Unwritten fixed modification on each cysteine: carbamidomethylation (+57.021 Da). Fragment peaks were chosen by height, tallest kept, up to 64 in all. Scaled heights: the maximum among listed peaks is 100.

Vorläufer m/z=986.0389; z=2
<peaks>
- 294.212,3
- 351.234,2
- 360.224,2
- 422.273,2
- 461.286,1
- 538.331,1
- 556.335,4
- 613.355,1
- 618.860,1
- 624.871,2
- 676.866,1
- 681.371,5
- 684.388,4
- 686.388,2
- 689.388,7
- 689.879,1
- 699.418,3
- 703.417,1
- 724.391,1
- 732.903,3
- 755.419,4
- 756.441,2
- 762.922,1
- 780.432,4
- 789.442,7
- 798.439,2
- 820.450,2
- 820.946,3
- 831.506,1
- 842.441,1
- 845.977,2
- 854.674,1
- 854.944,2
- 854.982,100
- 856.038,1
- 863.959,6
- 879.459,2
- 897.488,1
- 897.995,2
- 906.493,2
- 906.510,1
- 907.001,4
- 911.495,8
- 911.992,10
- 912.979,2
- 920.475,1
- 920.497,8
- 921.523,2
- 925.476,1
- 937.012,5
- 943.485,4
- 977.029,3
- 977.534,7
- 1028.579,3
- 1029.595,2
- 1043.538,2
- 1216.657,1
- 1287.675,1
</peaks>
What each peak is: {"556.335": "b5", "613.355": "b6", "684.388": "b7", "755.419": "b8", "820.450": "b16^2", "820.946": "b16^2 isotope", "842.441": "b9", "845.977": "y17-H2O^2", "854.944": "b17-H2O^2", "854.982": "y17^2", "863.959": "b17^2", "911.495": "b18-H2O^2", "911.992": "b18-NH3^2", "920.497": "b18^2", "925.476": "b10-H2O", "943.485": "b10", "977.029": "parent-H2O^2", "977.534": "parent-NH3^2", "1028.579": "y9", "1029.595": "y9 isotope", "1216.657": "y11", "1287.675": "y12"}
Plausible peptides: {"VYPPVGAASTPTKLQESLL": "confident, 99%"}
Mods: none | Formula: C90H147N21O28 | Calculated mass: 1970.0724 Da | Explained intensity: 69% | Backbone bonds with an ion: 10 of 18 | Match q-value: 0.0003

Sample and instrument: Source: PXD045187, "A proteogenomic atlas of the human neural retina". Organism: Homo sapiens. Sample conditions: material: neural retina; clinical group: healthy (no visual impairment). Proteins were digested with chymotrypsin. The mass spectrometer used for acquisition was timsTOF Pro 2.